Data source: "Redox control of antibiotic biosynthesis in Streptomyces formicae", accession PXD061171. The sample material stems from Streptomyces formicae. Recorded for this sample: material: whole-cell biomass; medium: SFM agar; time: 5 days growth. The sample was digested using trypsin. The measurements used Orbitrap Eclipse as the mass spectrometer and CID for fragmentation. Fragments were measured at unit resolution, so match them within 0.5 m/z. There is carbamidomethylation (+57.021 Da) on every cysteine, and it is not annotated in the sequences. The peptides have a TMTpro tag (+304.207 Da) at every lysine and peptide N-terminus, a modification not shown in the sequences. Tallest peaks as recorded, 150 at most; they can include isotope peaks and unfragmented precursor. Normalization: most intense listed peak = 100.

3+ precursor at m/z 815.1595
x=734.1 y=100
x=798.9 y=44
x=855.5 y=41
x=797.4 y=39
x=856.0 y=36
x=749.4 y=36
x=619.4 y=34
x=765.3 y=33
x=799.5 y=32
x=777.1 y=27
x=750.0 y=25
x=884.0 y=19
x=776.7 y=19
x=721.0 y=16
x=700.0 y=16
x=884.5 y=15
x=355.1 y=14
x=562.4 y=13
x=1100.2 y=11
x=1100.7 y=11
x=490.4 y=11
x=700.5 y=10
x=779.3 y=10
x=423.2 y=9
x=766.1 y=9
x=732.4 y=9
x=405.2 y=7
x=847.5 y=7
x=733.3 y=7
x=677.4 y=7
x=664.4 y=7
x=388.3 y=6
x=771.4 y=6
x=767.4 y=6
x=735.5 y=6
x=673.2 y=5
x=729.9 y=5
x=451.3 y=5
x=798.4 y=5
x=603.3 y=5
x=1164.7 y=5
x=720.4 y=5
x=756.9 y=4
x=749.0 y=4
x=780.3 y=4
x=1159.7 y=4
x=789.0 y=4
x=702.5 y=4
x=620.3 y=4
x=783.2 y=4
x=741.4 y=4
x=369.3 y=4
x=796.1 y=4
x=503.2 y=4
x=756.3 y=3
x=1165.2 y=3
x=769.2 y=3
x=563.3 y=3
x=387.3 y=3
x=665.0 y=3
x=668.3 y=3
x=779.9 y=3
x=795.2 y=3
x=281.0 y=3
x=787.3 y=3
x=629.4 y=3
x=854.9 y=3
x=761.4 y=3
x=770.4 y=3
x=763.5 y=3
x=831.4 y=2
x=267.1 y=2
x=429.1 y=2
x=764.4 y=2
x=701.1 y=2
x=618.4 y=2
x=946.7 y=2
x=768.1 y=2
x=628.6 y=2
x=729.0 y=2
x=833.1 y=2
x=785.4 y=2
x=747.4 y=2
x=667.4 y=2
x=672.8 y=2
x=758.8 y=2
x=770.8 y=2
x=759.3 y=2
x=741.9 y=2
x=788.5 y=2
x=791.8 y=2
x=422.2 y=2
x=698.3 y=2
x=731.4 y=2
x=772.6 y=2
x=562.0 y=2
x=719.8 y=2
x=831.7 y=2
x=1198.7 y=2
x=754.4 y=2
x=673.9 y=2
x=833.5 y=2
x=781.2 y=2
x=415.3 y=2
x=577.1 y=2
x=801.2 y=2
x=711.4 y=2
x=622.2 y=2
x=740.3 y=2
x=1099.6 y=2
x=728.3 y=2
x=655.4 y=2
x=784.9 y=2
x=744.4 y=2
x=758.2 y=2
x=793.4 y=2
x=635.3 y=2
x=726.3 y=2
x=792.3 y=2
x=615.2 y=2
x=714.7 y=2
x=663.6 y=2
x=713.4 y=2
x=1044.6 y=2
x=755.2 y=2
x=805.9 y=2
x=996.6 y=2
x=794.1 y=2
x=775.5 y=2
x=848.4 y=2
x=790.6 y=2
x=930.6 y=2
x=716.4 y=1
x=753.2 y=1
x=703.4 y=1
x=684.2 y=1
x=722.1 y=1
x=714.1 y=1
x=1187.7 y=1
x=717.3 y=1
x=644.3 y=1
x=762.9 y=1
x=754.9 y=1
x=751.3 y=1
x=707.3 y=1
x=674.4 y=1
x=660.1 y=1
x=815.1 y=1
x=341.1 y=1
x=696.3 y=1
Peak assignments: 677.4 (y3), 847.5 (y5), 946.7 (y6), 1159.7 (b8), 700.0 (b11(2+)), 749.4 (b12(2+)), 798.9 (b13(2+)), 855.5 (b14(2+)), 884.0 (b15(2+)), 1100.2 (b16(2+)), 562.4 (a3), 848.4 (y5 13C)
Possible peptides:
1. LTALLLDDPAAVVLGKEP: 90%
Formula: C100[13C]14H193N21[15N]4O32
Calculated monoisotopic mass: 2442.4595 Da
Mass error: -1.1 ppm
Bonds covered: 7 of 17
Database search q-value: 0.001
Observed mass: 2442.457 Da
Order not fixed by the main ion series: L1-D8, P9-A11, E17-P18